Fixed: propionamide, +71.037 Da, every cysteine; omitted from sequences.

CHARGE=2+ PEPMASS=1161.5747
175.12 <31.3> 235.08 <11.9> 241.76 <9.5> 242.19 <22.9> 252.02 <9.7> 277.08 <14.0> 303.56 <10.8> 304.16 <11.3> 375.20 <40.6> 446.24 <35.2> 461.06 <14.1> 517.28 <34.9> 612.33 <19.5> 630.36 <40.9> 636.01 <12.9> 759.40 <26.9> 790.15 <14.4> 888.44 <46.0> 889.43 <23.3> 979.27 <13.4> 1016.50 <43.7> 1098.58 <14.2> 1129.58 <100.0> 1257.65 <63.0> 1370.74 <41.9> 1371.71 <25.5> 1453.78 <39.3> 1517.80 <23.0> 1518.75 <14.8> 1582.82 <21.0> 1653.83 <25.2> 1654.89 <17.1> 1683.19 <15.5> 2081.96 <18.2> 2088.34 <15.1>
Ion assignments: 175.12 = y1 +R, 304.16 = y2 +E, 375.20 = y3 +A, 446.24 = y4 +A, 517.28 = y5 +A, 630.36 = y6 +L, 759.40 = y7 +E, 888.44 = y8 +E, 1016.50 = y9 +Q, 1129.58 = y10 +L, 1257.65 = y11 +Q, 1370.74 = y12 +I, 242.19 = b2 +LK, 1453.78 = y13-CH4SO, 1582.82 = y14-CH4SO, 235.08 = int. SM[+15.9949], 277.08 = int. M[+15.9949]E
Shortlist:
* LKSM[+15.9949]EAEM[+15.9949]IQLQEELAAAER	99%
Mods: oxidation on M4 and oxidation on M8
Elemental formula: C96H164N26O36S2
Calculated mass: 2321.1243 Da
Mass error: +4.5 ppm
Cleavages seen: 13 of 19
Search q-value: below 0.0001
Organism: Homo sapiens

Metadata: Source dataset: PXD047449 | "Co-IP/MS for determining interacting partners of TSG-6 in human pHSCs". Sample source (organism): Homo sapiens. Sample conditions: material: primary hepatic stellate cells; treatment: recombinant His-tagged TSG-6; time: 2 h; extract: anti-His tag co-immunoprecipitation. Peptides were generated by digestion with trypsin. The instrument was Orbitrap Fusion, and the fragmentation method was HCD.